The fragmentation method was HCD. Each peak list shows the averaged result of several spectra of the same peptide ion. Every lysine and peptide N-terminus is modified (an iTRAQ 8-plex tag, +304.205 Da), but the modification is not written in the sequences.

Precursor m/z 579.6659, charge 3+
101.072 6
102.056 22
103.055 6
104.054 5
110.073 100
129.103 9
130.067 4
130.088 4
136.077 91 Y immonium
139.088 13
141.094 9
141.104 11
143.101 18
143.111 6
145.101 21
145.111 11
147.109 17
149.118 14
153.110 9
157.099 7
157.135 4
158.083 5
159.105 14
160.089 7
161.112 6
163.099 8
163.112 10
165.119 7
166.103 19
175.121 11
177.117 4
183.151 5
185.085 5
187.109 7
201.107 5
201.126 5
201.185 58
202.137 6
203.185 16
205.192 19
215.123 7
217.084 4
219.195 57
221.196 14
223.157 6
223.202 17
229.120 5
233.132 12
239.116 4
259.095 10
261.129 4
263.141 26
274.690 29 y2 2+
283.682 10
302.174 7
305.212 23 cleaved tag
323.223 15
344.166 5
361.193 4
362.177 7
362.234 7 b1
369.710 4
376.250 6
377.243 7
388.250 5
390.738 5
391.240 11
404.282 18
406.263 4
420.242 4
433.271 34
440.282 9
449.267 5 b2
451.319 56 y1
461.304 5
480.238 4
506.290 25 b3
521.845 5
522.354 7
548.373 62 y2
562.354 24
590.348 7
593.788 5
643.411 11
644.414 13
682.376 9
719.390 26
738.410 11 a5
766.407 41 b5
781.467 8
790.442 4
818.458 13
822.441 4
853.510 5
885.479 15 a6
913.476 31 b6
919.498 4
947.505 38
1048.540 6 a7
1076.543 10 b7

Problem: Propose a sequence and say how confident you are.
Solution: GSGPYFYLPK
Probability correct: 0.99
Competing matches: n/a